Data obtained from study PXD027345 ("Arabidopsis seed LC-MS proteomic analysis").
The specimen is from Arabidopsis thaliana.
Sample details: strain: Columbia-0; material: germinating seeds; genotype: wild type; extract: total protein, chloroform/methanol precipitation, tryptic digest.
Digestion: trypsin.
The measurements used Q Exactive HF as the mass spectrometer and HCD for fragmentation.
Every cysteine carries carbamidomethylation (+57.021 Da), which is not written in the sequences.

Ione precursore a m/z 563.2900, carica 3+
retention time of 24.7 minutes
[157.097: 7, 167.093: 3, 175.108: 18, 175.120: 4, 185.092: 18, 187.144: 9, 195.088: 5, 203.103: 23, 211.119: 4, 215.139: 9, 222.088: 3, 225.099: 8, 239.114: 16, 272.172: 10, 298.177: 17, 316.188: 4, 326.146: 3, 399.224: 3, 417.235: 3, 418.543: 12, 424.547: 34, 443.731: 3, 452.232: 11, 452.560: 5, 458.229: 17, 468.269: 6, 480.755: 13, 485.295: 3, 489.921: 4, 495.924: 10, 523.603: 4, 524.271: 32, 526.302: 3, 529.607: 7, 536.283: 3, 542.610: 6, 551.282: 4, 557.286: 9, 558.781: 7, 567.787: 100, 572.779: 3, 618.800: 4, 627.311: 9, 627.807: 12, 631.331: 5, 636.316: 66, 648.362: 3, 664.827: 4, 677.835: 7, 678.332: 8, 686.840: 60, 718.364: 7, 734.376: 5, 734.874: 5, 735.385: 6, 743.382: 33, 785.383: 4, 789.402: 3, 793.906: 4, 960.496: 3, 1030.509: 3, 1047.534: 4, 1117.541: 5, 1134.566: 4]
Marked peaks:
- 175.108: a_2
- 175.120: y_1
- 185.092: b_2-H2O
- 187.144: internal TL-CO
- 203.103: b_2
- 211.119: internal TH-CO
- 215.139: internal TL
- 225.099: internal HS
- 239.114: internal TH
- 272.172: y_2
- 298.177: b_3-H2O
- 316.188: b_3
- 326.146: internal THS
- 399.224: b_4-H2O
- 417.235: b_4
- 443.731: y_8-NH3^2+
- 458.229: y_13^3+
- 468.269: y_4-NH3
- 480.755: y_9^2+
- 485.295: y_4
- 495.924: y_14^3+
- 524.271: y_10^2+
- 529.607: y_15^3+
- 536.283: b_5-H2O
- 557.286: parent-H2O^3+
- 558.781: y_11-H2O^2+
- 567.787: y_11^2+
- 627.311: y_12-H2O^2+
- 627.807: y_12-NH3^2+
- 631.331: y_5-NH3
- 636.316: y_12^2+
- 648.362: y_5
- 677.835: y_13-H2O^2+
- 678.332: y_13-NH3^2+
- 686.840: y_13^2+
- 718.364: y_6-NH3
- 734.376: y_14-H2O^2+
- 734.874: y_14-NH3^2+
- 735.385: y_6
- 743.382: y_14^2+
- 785.383: b_8
- 789.402: y_7-NH3
- 793.906: y_15^2+
- 960.496: y_9
- 1030.509: y_10-NH3
- 1047.534: y_10
- 1117.541: y_11-NH3
- 1134.566: y_11
Proposed sequence: TTLTHSSGPASYGRPR [99%]
Modified residues: none
Elemental formula: C71H114N24O24
Precursor error: +2.6 ppm
Intensity explained: 84%
Measured neutral mass: 1686.848 Da
Cleavage: one end was not made by the enzyme
Stretches of unproven order: P9-A10, G13-R14